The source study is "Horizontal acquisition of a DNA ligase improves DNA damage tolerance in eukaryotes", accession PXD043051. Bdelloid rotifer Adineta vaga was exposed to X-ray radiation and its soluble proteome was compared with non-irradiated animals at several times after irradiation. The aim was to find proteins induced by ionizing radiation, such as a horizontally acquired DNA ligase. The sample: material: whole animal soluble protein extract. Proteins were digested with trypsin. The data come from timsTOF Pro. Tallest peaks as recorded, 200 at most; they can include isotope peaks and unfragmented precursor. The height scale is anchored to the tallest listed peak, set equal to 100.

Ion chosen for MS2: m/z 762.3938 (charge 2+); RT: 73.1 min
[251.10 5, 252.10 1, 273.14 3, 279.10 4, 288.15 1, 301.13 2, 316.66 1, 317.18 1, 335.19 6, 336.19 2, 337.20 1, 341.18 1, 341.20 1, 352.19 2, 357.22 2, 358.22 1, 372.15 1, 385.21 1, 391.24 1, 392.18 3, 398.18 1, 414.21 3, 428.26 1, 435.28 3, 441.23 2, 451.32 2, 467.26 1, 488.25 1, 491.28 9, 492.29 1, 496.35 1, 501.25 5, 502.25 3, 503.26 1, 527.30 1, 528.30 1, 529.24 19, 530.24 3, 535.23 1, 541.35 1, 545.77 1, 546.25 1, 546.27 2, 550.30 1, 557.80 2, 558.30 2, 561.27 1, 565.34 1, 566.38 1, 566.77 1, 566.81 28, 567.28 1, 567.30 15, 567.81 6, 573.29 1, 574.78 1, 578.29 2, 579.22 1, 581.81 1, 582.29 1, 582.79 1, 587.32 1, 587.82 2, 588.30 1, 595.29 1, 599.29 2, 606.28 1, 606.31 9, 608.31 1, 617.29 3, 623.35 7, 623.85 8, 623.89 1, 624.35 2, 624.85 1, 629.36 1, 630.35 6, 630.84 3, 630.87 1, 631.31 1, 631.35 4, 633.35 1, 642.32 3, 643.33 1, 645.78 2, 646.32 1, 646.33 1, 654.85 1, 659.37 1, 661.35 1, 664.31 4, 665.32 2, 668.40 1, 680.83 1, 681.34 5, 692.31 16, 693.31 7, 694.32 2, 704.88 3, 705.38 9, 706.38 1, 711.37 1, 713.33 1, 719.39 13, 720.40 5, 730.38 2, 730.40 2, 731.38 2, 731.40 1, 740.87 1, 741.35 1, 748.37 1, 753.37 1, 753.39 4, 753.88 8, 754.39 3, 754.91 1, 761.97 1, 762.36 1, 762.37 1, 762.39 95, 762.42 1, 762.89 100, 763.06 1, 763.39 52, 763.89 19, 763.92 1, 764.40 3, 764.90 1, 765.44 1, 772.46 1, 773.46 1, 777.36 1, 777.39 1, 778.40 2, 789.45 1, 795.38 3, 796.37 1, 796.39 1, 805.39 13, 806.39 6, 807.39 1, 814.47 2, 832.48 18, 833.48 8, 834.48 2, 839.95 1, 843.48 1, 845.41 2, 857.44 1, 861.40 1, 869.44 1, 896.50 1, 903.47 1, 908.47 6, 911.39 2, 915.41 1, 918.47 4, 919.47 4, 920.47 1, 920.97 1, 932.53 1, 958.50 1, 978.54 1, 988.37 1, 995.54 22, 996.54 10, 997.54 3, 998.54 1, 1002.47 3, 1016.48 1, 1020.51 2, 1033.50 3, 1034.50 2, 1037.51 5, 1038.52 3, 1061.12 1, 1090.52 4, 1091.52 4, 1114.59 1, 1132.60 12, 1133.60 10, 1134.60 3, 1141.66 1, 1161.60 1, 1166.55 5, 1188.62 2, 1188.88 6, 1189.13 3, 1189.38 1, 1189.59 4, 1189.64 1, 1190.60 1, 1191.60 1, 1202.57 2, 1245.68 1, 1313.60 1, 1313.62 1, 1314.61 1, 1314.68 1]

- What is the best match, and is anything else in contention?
  DYIHYIIDGVTSK [0.99]

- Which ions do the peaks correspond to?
  a2 251.10 | int(HY-CO) 273.14 | b2 279.10 | int(VTS) 288.15 | int(HY) 301.13 | y3-H2O 317.18 | y3 335.19 | int(IDGV) 385.21 | b3 392.18 | int(YIH) 414.21 | y5 491.28 | y5 13C 492.29 | a4 501.25 | a4 13C 502.25 | int(IHYI) 527.30 | b4 529.24 | b4 13C 530.24 | b9 2+ 545.77 | y10-H2O 2+ 557.80 | y10-NH3 2+ 558.30 | y10 2+ 566.81 | y10 2+ 13C 567.30 | y10 2+ 13C2 567.81 | y6-H2O 588.30 | b10 2+ 595.29 | y6 606.31 | y11 2+ 623.35 | y11 2+ 13C 623.85 | y11 2+ 13C2 624.35 | y11 2+ 13C3 624.85 | a5 664.31 | a5 13C 665.32 | b5 692.31 | b5 13C 693.31 | y12 2+ 704.88 | y7 719.39 | y7 13C 720.40 | precursor-H2O 2+ 753.39 | precursor-NH3 2+ 753.88 | precursor-NH3 2+ 13C 754.39 | precursor 2+ 762.39 | precursor 2+ 13C 762.89 | precursor 2+ 13C2 763.39 | precursor 2+ 13C3 763.89 | a6 777.39 | b6 805.39 | b6 13C 806.39 | b6 13C2 807.39 | y8-H2O 814.47 | y8 832.48 | y8 13C 833.48 | y8 13C2 834.48 | b7 918.47 | y9 995.54 | y9 13C 996.54 | y9 13C2 997.54 | y9 13C3 998.54 | b8 1033.50 | b8 13C 1034.50 | b9 1090.52 | b9 13C 1091.52 | y10-H2O 1114.59 | y10 1132.60 | y10 13C 1133.60 | y10 13C2 1134.60 | a10 1161.60 | b10 1189.59 | y11 1245.68

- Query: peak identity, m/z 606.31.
  m/z: 606.31 | Ion: y6 | Description: the last 6 residues (DGVTSK), charge 1+

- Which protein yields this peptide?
  Uncharacterized protein (EDS130_LOCUS31669, A0A815FMX7, Adineta ricciae), residues 39 to 51; number of other genes with the same peptide: 1.

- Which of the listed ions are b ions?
  b2, b3, b4, b5, b6, b7, b8, b9 and b10.

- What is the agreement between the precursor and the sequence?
  By calculation the m/z is 762.3907, which means an error of +4.1 ppm.